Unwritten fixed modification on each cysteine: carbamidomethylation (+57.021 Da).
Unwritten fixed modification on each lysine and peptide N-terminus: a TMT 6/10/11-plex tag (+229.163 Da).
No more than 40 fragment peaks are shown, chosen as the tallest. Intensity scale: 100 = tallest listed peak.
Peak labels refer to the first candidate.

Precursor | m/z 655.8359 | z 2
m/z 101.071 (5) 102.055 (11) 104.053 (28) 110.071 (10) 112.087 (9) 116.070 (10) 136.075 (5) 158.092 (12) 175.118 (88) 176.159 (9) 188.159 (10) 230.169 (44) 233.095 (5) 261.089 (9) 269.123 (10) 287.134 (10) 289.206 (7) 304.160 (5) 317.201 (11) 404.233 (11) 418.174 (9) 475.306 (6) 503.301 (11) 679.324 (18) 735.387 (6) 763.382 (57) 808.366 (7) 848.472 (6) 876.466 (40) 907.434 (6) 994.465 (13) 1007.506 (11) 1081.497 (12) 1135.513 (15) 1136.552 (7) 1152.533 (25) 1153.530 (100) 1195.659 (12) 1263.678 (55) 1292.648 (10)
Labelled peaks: {"immonium E": 102.06, "immonium M": 104.05, "immonium R-NH3": 112.09, "y_1-NH3+": 158.09, "y_1+": 175.12, "whole tag": 230.17, "internal-EM-CO": 233.10, "internal-EM": 261.09, "y_2-NH3+": 287.13, "a_1+": 289.21, "y_2+": 304.16, "b_1+": 317.20, "b_2+": 404.23, "y_3-NH3+": 418.17, "a_3+": 475.31, "b_3+": 503.30, "y_5+": 679.32, "a_5+": 735.39, "b_5+": 763.38, "y_6+": 808.37, "a_6+": 848.47, "b_6+": 876.47, "y_7+": 907.43, "y_8+": 994.47, "b_7+": 1007.51, "b_8+": 1136.55}
Proposed peptides:
1. SSVEMLMER	high
PTMs: only the fixed ones | Molecular formula: C51[13C]4H96N13[15N]O18S2 | Precursor mass error: -0.0 ppm | Share of listed intensity explained: 61% | Cleavages seen: 8 of 8 | Source protein: Hepatocyte growth factor-regulated tyrosine kinase substrate helical domain-containing protein (NEMVEDRAFT_v1g202369, A7RUJ3) | Residues: 141-149 | Neutral mass: 1309.657 Da | Order taken from the database: none

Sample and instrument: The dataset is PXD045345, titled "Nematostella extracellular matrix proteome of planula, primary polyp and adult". Sampled organism(s): Nematostella vectensis. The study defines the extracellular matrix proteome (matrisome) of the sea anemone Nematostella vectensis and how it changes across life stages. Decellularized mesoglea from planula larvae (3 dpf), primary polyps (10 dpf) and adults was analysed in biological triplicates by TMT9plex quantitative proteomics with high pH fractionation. The sample: material: decellularized mesoglea (extracellular matrix). Digestion enzyme: trypsin. For these measurements the instrument was Q Exactive.